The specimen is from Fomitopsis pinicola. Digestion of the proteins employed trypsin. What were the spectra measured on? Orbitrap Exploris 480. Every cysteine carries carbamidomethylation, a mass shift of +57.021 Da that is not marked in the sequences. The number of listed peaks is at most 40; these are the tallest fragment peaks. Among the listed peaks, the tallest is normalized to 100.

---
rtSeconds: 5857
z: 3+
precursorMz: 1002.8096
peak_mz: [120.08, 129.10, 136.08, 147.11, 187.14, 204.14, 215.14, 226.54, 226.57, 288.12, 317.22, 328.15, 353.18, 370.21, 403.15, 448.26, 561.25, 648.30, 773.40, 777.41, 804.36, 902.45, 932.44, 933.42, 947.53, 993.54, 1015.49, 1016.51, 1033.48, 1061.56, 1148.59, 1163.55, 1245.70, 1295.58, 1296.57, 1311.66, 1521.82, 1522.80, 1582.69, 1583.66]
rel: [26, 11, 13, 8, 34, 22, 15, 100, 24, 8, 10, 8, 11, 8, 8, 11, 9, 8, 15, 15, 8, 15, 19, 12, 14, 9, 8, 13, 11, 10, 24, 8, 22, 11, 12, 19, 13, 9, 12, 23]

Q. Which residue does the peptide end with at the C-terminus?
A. It is lysine (K).

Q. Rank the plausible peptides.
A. FAYDHGIQTFDTADIYSNGLSEIMLGK (secure)

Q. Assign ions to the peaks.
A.
ion	m/z
Imm-F	120.08
y1-H2O	129.10
Imm-Y	136.08
y1	147.11
y2	204.14
DTA internal	288.12
y3	317.22
DTAD internal	403.15
y4	448.26
y7	777.41
b7	804.36
b8	932.44
y9	947.53
b9	1033.48
y10	1061.56
y11	1148.59
b11	1295.58
y12	1311.66
b14	1582.69

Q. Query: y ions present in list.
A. y1, y2, y3, y4, y7, y9, y10, y11 and y12.

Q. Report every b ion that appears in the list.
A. b7, b8, b9, b11 and b14.

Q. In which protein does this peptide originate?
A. NADP-dependent oxidoreductase domain-containing protein (FOMPIDRAFT_1026254, S8EXJ8, Fomitopsis schrenkii), residues 52 to 78.

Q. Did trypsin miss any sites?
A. None present.